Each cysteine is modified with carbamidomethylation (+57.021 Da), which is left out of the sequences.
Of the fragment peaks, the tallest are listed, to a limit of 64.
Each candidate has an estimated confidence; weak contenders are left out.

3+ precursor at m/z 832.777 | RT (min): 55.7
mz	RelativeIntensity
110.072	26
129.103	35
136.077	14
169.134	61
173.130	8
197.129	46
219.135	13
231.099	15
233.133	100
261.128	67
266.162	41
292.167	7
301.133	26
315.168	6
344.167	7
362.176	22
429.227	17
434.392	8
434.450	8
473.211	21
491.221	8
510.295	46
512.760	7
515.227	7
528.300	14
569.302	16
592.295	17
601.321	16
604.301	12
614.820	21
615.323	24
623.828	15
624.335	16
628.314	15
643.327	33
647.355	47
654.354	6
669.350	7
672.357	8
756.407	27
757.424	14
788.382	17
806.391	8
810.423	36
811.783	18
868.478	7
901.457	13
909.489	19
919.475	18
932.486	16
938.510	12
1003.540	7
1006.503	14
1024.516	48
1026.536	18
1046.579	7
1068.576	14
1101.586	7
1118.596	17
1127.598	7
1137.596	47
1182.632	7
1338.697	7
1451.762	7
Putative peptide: M[Oxidation]LTELEKALNSIIDVYHKYSL (confidence 99%)
Molecular formula: C113H182N26O35S | Protein's organism: Homo sapiens | Measured neutral mass: 2495.309 Da
Assigned peaks:
* 110.072 = imm. H
* 136.077 = imm. Y
* 197.129 = b(2)-CH4SO
* 219.135 = y(2)
* 231.099 = TE internal
* 233.133 = a(2)
* 261.128 = b(2)
* 266.162 = HK internal
* 292.167 = KY internal
* 301.133 = YH internal
* 315.168 = LNS internal
* 344.167 = b(3)-H2O
* 362.176 = b(3)
* 429.227 = YHK internal
* 473.211 = b(4)-H2O
* 491.221 = b(4)
* 510.295 = y(4)
* 512.760 = y(8)(2+)
* 515.227 = DVYH internal
* 569.302 = y(9)(2+)
* 592.295 = YHKY internal
* 604.301 = b(5)
* 614.820 = b(11)-H2O(2+)
* 615.323 = b(11)-H2O(2+) 13C
* 623.828 = b(11)(2+)
* 624.335 = b(11)(2+) 13C
* 647.355 = y(5)
* 669.350 = y(11)(2+)
* 810.423 = y(6)
* 868.478 = b(8)-CH4SO
* 909.489 = y(7)
* 932.486 = b(8)
* 938.510 = y(16)-NH3(2+)
* 1003.540 = y(17)(2+)
* 1006.503 = y(8)-H2O
* 1024.516 = y(8)
* 1118.596 = y(19)(2+)
* 1137.596 = y(9)
* 1451.762 = y(12)

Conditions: The material is from Homo sapiens. The technique used to fragment the peptides was HCD.